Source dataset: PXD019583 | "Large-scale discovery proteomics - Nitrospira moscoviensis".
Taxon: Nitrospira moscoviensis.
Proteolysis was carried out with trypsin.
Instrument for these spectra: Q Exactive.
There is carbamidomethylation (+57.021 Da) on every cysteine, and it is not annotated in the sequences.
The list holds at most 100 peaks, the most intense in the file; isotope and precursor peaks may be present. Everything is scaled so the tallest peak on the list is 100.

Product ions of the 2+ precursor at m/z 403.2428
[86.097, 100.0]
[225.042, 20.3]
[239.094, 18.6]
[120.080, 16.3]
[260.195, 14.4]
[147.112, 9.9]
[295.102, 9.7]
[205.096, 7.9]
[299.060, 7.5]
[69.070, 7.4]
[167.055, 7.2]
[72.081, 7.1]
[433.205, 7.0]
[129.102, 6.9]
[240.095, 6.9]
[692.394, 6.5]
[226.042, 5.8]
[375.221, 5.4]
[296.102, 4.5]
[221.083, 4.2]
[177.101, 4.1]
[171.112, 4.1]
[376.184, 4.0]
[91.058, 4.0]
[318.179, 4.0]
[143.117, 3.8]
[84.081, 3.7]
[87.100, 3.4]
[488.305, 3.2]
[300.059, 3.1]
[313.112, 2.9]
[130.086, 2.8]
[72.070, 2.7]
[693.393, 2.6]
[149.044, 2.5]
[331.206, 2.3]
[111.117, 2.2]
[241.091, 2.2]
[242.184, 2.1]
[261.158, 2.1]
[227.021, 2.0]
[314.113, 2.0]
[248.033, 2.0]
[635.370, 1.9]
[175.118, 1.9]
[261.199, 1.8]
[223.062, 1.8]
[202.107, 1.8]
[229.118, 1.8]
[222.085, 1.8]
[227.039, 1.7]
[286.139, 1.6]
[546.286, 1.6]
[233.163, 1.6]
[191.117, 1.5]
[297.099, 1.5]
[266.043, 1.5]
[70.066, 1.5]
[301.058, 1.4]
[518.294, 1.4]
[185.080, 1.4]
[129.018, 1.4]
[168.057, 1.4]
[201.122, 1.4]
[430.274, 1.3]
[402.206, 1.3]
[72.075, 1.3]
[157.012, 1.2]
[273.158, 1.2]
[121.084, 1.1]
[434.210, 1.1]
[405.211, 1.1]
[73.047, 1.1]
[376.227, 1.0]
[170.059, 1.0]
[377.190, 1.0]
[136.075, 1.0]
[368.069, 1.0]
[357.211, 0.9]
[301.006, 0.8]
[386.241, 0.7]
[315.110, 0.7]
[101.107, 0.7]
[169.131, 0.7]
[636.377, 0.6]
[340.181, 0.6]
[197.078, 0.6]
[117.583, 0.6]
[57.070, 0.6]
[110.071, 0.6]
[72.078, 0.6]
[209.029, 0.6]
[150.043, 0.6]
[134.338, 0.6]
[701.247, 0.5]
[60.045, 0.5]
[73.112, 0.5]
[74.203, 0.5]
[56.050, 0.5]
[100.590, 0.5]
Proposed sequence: IGFLDLK 0.99
Mods: none
Formula: C39H64N8O10
Monoisotopic mass: 804.4745 Da
Error: -4.3 ppm
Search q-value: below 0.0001
Protein match: N-ethylmaleimide reductase (nemA, A0A0K2G676)
Location: 12-18
Organism: Nitrospira moscoviensis
Peaks accounted for: 84.081 (imm. K-NH3), 86.097 (imm. L/I), 87.100 (imm. L/I isotope), 101.107 (imm. K), 120.080 (imm. F), 121.084 (imm. F isotope), 129.102 (y1-H2O), 130.086 (y1-NH3), 143.117 (a2), 147.112 (y1), 171.112 (b2), 177.101 (internal GF-CO), 201.122 (internal LD-CO), 205.096 (internal GF), 229.118 (internal LD), 233.163 (internal FL-CO), 242.184 (y2-H2O), 260.195 (y2), 261.158 (internal FL), 261.199 (y2 isotope), 318.179 (b3), 357.211 (y3-H2O), 375.221 (y3), 376.184 (internal FLD), 376.227 (y3 isotope), 377.190 (internal FLD isotope), 433.205 (internal GFLD), 434.210 (internal GFLD isotope), 488.305 (y4), 518.294 (a5), 546.286 (b5), 635.370 (y5), 636.377 (y5 isotope), 692.394 (y6), 693.393 (y6 isotope)